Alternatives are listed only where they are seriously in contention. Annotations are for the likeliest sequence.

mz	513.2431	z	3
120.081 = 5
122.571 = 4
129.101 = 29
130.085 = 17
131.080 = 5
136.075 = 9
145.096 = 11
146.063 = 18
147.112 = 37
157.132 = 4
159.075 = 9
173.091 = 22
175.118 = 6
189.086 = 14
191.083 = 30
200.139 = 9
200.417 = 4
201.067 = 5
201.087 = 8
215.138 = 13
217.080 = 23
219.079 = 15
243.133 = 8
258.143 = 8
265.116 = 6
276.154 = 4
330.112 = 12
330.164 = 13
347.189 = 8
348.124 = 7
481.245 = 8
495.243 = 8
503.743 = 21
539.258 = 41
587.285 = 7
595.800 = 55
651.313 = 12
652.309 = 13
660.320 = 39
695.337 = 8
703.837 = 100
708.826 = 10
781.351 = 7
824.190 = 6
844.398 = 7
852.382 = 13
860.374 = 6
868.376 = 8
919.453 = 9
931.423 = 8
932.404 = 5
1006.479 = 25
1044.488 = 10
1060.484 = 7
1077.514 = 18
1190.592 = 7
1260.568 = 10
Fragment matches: 147.112 [y_1] | 276.154 [y_2] | 347.189 [y_3] | 919.453 [y_8] | 1006.479 [y_9] | 503.743 [y_9^2] | 1077.514 [y_10] | 539.258 [y_10^2] | 1190.592 [y_11] | 595.800 [y_11^2] | 660.320 [y_12^2] | 703.837 [y_13^2] | 219.079 [b_2] | 348.124 [b_3] | 129.101 [y_1-H2O] | 130.085 [y_1-NH3] | 258.143 [y_2-H2O] | 330.164 [y_3-NH3] | 1060.484 [y_10-NH3] | 587.285 [y_11-NH3^2] | 651.313 [y_12-H2O^2] | 201.067 [b_2-H2O] | 330.112 [b_3-H2O] | 191.083 [a_2] | 131.080 [AS-CO internal] | 159.075 [AS internal] | 173.091 [EA-CO internal] | 189.086 [SE-CO internal] | 201.087 [EA internal] | 215.138 [EL-CO internal] | 217.080 [SE internal] | 243.133 [EL internal]
Leading candidate: MSELASGTREEAEK
Match confidence: 99%
Mods: none; Share of listed intensity explained: 76%; Backbone bonds with an ion: 9 of 13; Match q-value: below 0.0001; Protein match: Laminin-like protein lam-2 (lam-2, Q18823); Organism: Caenorhabditis elegans; Order not fixed by the main ion series: G7-E11

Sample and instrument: In terms of species, the sample is from Caenorhabditis elegans. Experimental condition: material: embryos; treatment: heat stress (26 °C); extract: GFP-Trap immunoprecipitation. Digestion of the proteins employed trypsin. Acquired on Orbitrap Exploris 480 with HCD.